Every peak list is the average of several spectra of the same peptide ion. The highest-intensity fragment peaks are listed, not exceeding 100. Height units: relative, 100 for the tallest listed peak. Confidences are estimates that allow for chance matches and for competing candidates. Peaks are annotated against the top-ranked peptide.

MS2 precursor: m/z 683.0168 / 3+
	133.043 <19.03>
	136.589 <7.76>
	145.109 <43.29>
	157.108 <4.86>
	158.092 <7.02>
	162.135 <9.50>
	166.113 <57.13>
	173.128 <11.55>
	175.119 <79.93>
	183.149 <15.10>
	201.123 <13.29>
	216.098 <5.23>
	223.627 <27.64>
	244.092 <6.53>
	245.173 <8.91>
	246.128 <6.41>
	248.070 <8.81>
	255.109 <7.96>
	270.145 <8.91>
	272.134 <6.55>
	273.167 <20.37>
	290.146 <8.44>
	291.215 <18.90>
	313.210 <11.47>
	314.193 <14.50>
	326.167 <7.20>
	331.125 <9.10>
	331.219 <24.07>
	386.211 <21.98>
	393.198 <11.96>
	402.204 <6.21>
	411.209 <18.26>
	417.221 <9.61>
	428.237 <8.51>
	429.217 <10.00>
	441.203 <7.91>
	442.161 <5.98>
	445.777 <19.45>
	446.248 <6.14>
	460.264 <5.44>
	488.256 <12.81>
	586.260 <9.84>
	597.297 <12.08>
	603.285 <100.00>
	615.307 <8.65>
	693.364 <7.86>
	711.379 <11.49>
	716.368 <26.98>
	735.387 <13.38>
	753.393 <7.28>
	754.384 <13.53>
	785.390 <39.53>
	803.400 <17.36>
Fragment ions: {"y1 +R": 175.119, "y2 +R": 331.219, "y2^2+": 166.113, "y3 +D": 446.248, "y3^2+": 223.627, "y6^2+ +PID": 386.211, "b1 +(itraq4)-Q": 273.167, "b3 +SG": 417.221, "b4 +A": 488.256, "b5 +D": 603.285, "b6 +I": 716.368, "b7 +S": 803.400, "y1-H2O": 157.108, "y1-NH3": 158.092, "y2-H2O": 313.210, "y2-NH3": 314.193, "y3-H2O": 428.237, "y3-NH3": 429.217, "y4-H2O^2+": 272.134, "y6-H2O": 753.393, "y6-NH3": 754.384, "b5-NH3": 586.260, "b7-H2O": 785.390, "a1": 245.173, "a4": 460.264, "internal-IS-CO": 173.128, "internal-IS": 201.123, "internal-SGA": 216.098, "internal-GAD": 244.092, "internal-SC(cam)": 248.070, "internal-PID": 326.167, "internal-SGAD": 331.125, "internal-PIDD": 441.203, "internal-PIDDR": 597.297, "imm. C(cam)": 133.043, "intact tag": 145.109}
Proposed sequence: (itraq4)-QSGADISISC(cam)IPIDDRR
Reliability: 99%
Could also be: n/a
Elemental formula: C81[13C]3H143N26[15N]O30S; Bond coverage: 10 of 16; Residues whose order the peaks leave open: S2-G3, I8-I11, P12-D14

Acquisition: The biological material was derived from Arabidopsis thaliana. Ions fragmented via HCD.